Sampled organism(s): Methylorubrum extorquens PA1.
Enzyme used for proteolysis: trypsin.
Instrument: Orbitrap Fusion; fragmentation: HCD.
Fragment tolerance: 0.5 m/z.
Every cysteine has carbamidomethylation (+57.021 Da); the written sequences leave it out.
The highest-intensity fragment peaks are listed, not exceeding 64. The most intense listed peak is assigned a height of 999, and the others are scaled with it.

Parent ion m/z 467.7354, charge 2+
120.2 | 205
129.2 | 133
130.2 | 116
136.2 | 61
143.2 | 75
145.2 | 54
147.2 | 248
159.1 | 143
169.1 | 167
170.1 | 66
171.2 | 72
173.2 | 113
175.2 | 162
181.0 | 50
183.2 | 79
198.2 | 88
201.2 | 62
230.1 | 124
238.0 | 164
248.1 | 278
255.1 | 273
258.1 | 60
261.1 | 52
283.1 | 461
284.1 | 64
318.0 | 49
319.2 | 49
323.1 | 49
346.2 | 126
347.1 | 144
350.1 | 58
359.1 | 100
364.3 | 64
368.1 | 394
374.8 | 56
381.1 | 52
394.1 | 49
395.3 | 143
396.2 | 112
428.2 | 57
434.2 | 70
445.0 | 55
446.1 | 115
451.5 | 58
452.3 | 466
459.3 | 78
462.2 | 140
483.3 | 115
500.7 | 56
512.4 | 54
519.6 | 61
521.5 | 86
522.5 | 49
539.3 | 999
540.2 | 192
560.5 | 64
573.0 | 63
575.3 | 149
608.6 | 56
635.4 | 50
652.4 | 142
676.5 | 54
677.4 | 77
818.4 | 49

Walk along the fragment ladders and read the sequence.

The neutral mass is 933.456 Da for the 2+ precursor at m/z 467.7354.

y ladder, starting at 19.018 for water plus a proton, read from the C-terminus:
y1 147.2: +128.2 = K/Q
y2 248.1: +100.9 = T
y3 395.3: +147.2 = F
y4 452.3: +57.0 = G
y5 539.3: +87.0 = S
y6 652.4: +113.1 = L/I
From: last y ion; to: whole peptide (MH+); difference: 282.1 = an unread stretch

The b-ion series, read from the N-terminus, with a start of 1.007 (one proton):
b2 169.1: +168.1 = tentatively A + P, order unknown
b 283.1: +114.0 = perhaps N, or G + G
b 396.2: +113.1 = L/I
b 483.3: +87.1 = S

So far the sequence reads {168.1}{114.0}LSGFT(K/Q), with masses in place of the unread parts. L stands for leucine or isoleucine, which have the same mass.

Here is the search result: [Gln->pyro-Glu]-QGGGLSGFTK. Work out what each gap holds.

168.1 Da is [Gln->pyro-Glu]-QG, whose residues add up to 168.053.
114.0 Da is GG, whose residues add up to 114.043.
Calculated mass 933.456 Da; observed 933.456 Da.

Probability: 0.99
Assigned peaks: 539.3: y5+; 452.3: y4+; 283.1: b4+; 248.1: y2+; 255.1: a4+; 147.2: y1+; 120.2: imm F; 169.1: b2+; 395.3: y3+; 652.4: y6+; 129.2: y1-H2O+; 230.1: y2-H2O+; 483.3: b6+; 396.2: b5+; 198.2: a3+; 434.2: y4-H2O+; 635.4: y6-NH3+